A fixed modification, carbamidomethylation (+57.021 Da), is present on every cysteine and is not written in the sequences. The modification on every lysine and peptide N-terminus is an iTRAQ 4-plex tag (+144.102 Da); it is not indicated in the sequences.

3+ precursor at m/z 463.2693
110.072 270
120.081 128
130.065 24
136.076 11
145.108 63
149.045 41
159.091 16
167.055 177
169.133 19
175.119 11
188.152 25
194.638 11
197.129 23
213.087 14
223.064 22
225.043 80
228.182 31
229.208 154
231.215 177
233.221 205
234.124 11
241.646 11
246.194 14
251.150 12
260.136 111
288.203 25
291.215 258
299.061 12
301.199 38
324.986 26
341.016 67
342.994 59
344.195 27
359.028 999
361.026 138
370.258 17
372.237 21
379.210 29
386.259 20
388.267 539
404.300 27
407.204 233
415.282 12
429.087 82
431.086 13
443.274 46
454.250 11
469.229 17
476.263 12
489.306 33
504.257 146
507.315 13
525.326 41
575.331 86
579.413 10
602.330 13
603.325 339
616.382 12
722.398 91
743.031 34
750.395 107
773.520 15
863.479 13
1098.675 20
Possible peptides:
1. DFPVFLHPK (0.99)
Formula: C63[13C]6H102N14[15N]2O14
Precursor mass error: -3.1 ppm
Share of listed intensity explained: 48%
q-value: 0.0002
Protein match: Multifunctional CCA protein (cca, Q5F8K9)
Location: 45-53
Measured neutral mass: 1386.786 Da
Annotated peaks:
y(1) 291.215
y(2) 388.267
y(2)(2+) 194.638
y(3) 525.326
b(1) 260.136
b(2) 407.204
b(3) 504.257
b(4) 603.325
b(5) 750.395
b(6) 863.479
y(2)-H2O 370.258
y(3)-H2O 507.315
a(2) 379.210
a(3) 476.263
a(4) 575.331
a(5) 722.398
int(PV-CO) 169.133
int(PV) 197.129
int(LH) 251.150
int(FPV) 344.195
Imm-H 110.072
Imm-F 120.081
intact tag 145.108

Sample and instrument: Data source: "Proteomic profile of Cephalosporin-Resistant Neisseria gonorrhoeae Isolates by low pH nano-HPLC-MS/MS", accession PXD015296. This one is from Neisseria gonorrhoeae. Sample conditions: material: cells; medium: GC agar; time: 20 h growth; extract: whole-cell lysate, tryptic peptides; itraq channels: reference strain ATCC 49226 (114) and three cephalosporin-resistant clinical isolates (115, 116, 117). The proteins were cleaved with trypsin. The mass spectrometer used for acquisition was Q Exactive.